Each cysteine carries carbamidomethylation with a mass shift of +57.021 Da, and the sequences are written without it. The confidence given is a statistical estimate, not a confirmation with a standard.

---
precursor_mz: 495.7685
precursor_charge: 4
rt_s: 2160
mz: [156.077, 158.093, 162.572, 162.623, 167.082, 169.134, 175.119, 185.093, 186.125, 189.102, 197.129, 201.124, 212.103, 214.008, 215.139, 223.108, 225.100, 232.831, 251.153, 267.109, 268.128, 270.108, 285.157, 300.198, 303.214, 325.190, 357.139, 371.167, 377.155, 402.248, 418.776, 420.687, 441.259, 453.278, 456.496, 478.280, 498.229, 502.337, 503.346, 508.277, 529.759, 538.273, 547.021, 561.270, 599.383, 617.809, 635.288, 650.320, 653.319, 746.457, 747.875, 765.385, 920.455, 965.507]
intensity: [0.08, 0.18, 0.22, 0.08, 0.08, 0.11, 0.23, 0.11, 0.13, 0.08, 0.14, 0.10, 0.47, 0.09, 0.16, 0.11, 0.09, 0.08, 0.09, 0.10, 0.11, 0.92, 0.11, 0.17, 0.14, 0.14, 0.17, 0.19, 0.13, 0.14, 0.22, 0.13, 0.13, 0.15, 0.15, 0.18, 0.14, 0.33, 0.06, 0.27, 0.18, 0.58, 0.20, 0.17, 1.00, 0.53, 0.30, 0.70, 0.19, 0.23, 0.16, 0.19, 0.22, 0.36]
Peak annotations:
502.337: y4
599.383: y5
300.198: y5²⁺
746.457: y6
508.277: y9²⁺
765.385: b6
965.507: b8
617.809: b11²⁺
215.139: a2
270.108: int(PGD)
325.190: int(PNL)
357.139: int(SPGD)
Possible sequences:
1. IEKEHQISPGDFPNLKK: highly likely, 90%
Theoretical neutral mass: 1979.0476 Da; Matched intensity: 38%; Bond coverage: 5 of 16; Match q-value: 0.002

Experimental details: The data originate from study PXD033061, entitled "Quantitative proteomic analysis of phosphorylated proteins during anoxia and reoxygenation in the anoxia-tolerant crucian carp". The sample was taken from Carassius carassius. Sample conditions: material: brain; extract: phosphopeptides (TiO2 enrichment). Peptides were produced with trypsin as the protease. The spectra were recorded on Q Exactive.